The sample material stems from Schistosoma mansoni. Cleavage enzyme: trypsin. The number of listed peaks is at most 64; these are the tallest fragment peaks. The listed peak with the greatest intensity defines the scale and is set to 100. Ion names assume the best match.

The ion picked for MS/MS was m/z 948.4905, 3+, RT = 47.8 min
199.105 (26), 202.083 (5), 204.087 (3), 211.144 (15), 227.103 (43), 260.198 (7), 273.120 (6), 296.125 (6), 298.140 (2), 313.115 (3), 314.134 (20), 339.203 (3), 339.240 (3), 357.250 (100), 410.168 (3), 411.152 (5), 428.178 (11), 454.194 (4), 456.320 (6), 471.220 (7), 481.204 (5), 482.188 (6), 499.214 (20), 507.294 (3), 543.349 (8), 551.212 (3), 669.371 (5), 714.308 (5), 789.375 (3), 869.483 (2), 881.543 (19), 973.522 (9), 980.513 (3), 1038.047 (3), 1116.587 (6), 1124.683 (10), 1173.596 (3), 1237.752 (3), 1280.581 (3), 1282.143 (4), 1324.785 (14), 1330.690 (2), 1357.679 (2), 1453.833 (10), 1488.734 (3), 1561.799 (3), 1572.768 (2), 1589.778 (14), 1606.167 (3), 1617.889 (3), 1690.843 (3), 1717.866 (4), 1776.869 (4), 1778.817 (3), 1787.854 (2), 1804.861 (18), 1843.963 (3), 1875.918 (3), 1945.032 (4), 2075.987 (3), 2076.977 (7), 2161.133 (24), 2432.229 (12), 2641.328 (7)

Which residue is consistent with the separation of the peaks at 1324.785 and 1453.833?
Observed 129.048, residue mass 129.043, matched to glutamate (E).

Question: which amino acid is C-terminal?
K, that is, lysine.

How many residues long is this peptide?
Residue count: 26.

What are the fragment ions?
260.20 = y2, 357.25 = y3, 456.32 = y4, 543.35 = y5, 881.54 = y8, 1124.68 = y10, 1237.75 = y11, 1324.79 = y12, 1453.83 = y13, 973.52 = y17 2+, 2161.13 = y19, 1116.59 = y20 2+, 1173.60 = y21 2+, 339.24 = y3-H2O, 2641.33 = y24-H2O, 202.08 = int(SN), 211.14 = int(PI), 227.10 = int(PE), 273.12 = int(SNA), 296.13 = int(PES-H2O), 298.14 = int(APE), 314.13 = int(PES), 339.20 = int(PQI), 428.18 = int(PESN), 499.21 = int(PESNA)

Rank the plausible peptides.
IAPESNASQTNNYESISRPQISVPIK (confidence 98%)

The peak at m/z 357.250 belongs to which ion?
The signal at m/z 357.250 corresponds to y3, namely the last 3 residues (PIK), charge 1+.

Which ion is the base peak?
m/z 357.250 corresponds to y3, i.e. the last 3 residues (PIK), charge 1+.